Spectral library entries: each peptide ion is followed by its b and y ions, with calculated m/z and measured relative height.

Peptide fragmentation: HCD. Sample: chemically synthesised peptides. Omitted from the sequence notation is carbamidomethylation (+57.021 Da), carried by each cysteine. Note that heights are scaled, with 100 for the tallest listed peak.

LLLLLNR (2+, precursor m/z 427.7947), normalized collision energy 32
175.119	11	y1
227.175	43	b2
289.162	5	y2
340.259	6	b3
402.246	25	y3
515.330	44	y4
628.414	100	y5
741.498	17	y6

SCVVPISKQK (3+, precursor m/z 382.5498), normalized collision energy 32
147.113	11	y1
245.653	3	y4 2+
248.070	37	b2
275.171	20	y2
302.195	2	y5 2+
347.138	37	b3
350.721	100	y6 2+
400.255	7	y7 2+
403.266	11	y3
446.207	19	b4
490.298	80	y4
543.260	3	b5
603.382	27	y5
700.435	63	y6
799.504	5	y7

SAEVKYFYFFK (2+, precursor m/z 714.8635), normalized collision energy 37
147.113	49	y1
159.076	98	b2
288.119	100	b3
294.181	62	y2
387.187	14	b4
441.250	30	y3
515.282	3	b5
521.773	5	y7 2+
604.313	24	y4
671.348	1	y10 2+
678.346	10	b6
751.381	18	y5
825.414	12	b7
914.445	24	y6
988.477	6	b8
1042.540	16	y7
1135.546	1	b9
1141.608	5	y8
1270.651	2	y9

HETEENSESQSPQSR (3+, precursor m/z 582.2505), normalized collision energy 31
175.119	4	y1
244.135	23	y4 2+
262.151	18	y2
267.109	24	b2
287.651	5	y5 2+
368.156	3	b3
390.210	6	y3
414.162	17	b7 2+
487.262	98	y4
497.199	20	b4
522.199	7	b9 2+
574.294	100	y5
626.242	36	b5
629.745	6	b11 2+
702.353	37	y6
740.285	38	b6
789.385	100	y7
827.317	27	b7
918.428	12	y8
956.359	33	b8
1171.450	4	b10

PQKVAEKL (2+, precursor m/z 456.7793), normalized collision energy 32
132.102	22	y1
226.119	100	b2
260.197	54	y2
354.214	34	b3
389.239	15	y3
391.232	76	b7 2+
408.253	4	y7 2+
453.282	30	b4
460.277	33	y4
524.319	20	b5
559.345	30	y5
653.362	40	b6
687.440	86	y6
781.457	5	b7
815.499	30	y7

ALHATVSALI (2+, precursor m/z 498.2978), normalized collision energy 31
132.102	99	y1
185.128	6	b2
245.186	47	y2
322.187	19	b3
340.690	3	b7 2+
376.208	16	b8 2+
393.224	21	b4
432.751	3	b9 2+
494.272	24	b5
593.341	37	b6
680.373	35	b7
751.410	100	b8
864.494	44	b9